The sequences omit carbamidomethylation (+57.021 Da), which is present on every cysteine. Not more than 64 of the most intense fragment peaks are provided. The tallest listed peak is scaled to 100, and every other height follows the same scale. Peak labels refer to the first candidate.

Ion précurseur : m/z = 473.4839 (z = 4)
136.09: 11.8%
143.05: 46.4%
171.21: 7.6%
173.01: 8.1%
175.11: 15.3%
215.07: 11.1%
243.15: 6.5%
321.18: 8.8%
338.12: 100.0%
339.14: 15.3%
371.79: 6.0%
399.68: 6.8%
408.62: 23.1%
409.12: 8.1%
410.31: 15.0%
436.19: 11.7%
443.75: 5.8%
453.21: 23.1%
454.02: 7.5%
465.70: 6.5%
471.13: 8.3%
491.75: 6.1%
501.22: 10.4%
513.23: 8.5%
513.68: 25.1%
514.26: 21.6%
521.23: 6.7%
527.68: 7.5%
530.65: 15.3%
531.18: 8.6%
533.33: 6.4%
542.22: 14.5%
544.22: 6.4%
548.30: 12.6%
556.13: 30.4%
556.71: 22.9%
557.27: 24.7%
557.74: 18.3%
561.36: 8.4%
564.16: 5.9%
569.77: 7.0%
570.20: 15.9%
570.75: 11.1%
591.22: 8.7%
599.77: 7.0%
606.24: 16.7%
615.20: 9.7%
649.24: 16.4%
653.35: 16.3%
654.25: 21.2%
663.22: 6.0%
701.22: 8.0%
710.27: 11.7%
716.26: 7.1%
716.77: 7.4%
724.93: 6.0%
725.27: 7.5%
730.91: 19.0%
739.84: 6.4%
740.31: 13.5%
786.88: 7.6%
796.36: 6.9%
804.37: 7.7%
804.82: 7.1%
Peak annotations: no assignments
First choice: none found

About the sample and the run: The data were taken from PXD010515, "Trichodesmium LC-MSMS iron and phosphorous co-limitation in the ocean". Biological source: Trichodesmium erythraeum IMS101. Conditions of this sample: strain: IMS101. Peptides were generated by digestion with trypsin. Measured on Orbitrap Fusion. Fragments were measured at unit resolution, so match them within 0.5 m/z.